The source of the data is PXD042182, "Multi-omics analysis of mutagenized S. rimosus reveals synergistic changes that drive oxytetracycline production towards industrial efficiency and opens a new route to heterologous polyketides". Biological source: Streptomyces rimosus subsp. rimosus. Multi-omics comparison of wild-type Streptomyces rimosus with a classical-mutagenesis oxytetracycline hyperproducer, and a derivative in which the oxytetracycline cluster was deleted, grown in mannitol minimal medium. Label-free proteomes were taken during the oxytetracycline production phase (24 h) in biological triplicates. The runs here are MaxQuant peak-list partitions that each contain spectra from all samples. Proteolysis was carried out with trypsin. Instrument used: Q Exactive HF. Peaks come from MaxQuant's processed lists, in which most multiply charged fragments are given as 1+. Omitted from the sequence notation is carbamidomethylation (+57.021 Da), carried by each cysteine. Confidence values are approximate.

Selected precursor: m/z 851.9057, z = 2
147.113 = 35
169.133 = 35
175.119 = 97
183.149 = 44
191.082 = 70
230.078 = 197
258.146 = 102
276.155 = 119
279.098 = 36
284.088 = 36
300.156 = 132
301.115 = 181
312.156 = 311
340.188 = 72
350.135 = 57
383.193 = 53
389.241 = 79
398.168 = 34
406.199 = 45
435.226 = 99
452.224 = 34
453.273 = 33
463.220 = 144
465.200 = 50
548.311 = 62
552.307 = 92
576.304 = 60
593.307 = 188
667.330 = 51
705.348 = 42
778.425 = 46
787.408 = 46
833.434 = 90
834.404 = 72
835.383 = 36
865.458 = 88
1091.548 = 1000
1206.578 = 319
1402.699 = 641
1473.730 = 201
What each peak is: 175.119 is y1, 230.078 is b2, 284.088 is b3-NH3, 301.115 is b3, 312.156 is int PVD, 383.193 is int DAPV, 398.168 is b4, 593.307 is y5, 778.425 is y7, 865.458 is y8, 1091.548 is y10, 1206.578 is y11, 1402.699 is y13, 1473.730 is y14
ID: NDAPVDPESGKPFSSR
Posterior probability: 99%
PTMs: none; Elemental formula: C72H111N21O27; Calculated mass: 1701.7958 Da; Mass error: +0.6 ppm; Intensity explained: 66%; Bond coverage: 9 of 15; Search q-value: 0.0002; Taxon: Streptomyces rimosus; Measured neutral mass: 1701.797 Da; Order taken from the database: N1-D2, P7-E8, G10-K11, P12-S15